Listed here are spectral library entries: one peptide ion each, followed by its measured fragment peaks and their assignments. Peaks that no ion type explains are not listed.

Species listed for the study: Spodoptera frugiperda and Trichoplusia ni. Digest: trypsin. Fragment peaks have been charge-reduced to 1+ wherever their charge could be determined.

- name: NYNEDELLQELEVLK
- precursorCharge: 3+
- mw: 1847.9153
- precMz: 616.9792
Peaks
136.076   292 "imm Y"; 147.113   225 "y1"; 229.118   139 "int EV";
243.134   152 "int EL"; 250.119   313 "a2"; 260.197   250 "y2";
278.114   216 "b2"; 359.267   182 "y3"; 488.315   202 "y4";
521.197   168 "b4"; 601.392   374 "y5"; 730.436   831 "y6";
748.238   175 "b6-NH3"; 765.267   491 "b6"; 840.481   290 "y7-H2O";
841.472   718 "y7-NH3"; 858.494   999 "y7"; 861.335   288 "b7-NH3";
878.356   370 "b7"; 971.582   419 "y8"
Estimated probability: 99%

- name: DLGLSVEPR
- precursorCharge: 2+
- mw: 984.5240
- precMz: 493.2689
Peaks
143.118   53 "int LG-CO"; 171.112   29 "int LG"; 175.119   33 "y1";
201.124   727 "a2"; 229.118   240 "b2"; 255.146   76 "y2-NH3";
258.144   16 "a3"; 272.172   309 "y2"; 286.140   320 "b3";
370.209   16 "y7-H2O++"; 371.229   16 "a4"; 399.223   16 "b4";
401.215   49 "y3"; 468.248   13 "b5-H2O"; 500.283   127 "y4";
587.315   732 "y5"; 700.401   137 "y6"; 739.416   25 "y7-H2O";
757.421   999 "y7"
Estimated probability: 99%

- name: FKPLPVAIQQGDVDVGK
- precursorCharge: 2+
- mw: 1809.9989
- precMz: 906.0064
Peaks
120.081   28 "imm F"; 129.103   498 "y1-H2O"; 169.133   47 "int PV-CO";
183.149   154 "int PL-CO"; 197.129   41 "int PV"; 204.135   215 "y2";
211.145   140 "int PL"; 268.166   173 "int PVA"; 276.170   88 "b2";
303.204   149 "y3"; 381.253   49 "int LPVA"; 689.345   59 "y7";
719.901   44 "y14++"; 928.439   62 "y9-NH3"; 1129.589   144 "y11";
1325.709   999 "y13"; 1535.852   405 "y15"
Estimated probability: 99%

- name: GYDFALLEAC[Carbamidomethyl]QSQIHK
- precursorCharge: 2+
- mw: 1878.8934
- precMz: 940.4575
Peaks
221.091   103 "b2"; 263.100   89 "int DF"; 284.173   105 "y2";
336.118   456 "b3"; 526.228   92 "a5"; 554.228   154 "b5";
612.349   116 "y5"; 667.305   101 "b6"; 740.394   95 "y6";
900.434   209 "y7"; 971.471   530 "y8"; 1100.523   730 "y9";
1213.598   999 "y10"; 1326.676   517 "y11"; 1397.706   307 "y12"
Estimated probability: 99%

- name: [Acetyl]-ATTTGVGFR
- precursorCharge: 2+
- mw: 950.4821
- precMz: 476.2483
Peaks
120.081   46 "imm F"; 129.102   48 "int GV-CO"; 157.097   44 "int GV";
175.107   69 "int TT-CO"; 175.120   58 "y1"; 185.092   104 "int TT-H2O";
197.092   111 "b2-H2O"; 203.103   70 "int TT"; 215.104   80 "b2";
298.140   209 "b3-H2O"; 322.188   43 "y2"; 379.209   233 "y3";
399.188   122 "b4-H2O"; 456.211   68 "b5-H2O"; 478.277   110 "y4";
535.299   807 "y5"; 636.347   999 "y6"; 737.395   385 "y7";
838.441   68 "y8"
Estimated probability: 99%